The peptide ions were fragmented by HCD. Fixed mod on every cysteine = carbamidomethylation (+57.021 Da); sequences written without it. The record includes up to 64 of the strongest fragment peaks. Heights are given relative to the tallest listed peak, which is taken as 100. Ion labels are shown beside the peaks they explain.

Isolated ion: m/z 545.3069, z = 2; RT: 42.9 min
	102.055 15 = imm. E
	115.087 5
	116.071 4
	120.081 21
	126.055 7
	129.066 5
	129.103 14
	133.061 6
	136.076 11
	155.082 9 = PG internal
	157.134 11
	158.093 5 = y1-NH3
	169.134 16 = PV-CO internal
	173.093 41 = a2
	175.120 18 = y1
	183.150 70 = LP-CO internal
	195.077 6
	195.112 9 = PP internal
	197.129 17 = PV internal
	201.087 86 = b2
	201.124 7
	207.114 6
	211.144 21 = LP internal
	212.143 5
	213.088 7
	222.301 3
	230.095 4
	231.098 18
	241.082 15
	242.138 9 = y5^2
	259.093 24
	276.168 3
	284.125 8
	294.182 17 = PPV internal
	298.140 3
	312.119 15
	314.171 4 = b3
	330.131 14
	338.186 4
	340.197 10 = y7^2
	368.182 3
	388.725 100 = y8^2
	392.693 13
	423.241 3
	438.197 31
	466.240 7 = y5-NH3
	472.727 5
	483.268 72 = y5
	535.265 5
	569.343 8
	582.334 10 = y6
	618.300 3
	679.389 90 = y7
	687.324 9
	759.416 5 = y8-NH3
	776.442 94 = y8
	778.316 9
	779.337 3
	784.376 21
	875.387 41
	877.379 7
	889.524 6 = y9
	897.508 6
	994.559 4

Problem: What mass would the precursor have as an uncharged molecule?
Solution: M = (m/z − 1.00728) × 2 = 1088.599 Da.

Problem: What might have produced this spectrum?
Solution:
- AELPPVPGGPR (near certain)

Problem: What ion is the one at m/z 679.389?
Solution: The peak at m/z 679.389 belongs to y7, i.e. the last 7 residues (PVPGGPR), charge 1+.

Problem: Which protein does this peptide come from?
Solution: Endonuclease G, mitochondrial (ENDOG, Q14249), residues 49 to 59.

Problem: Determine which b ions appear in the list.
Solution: b2 and b3.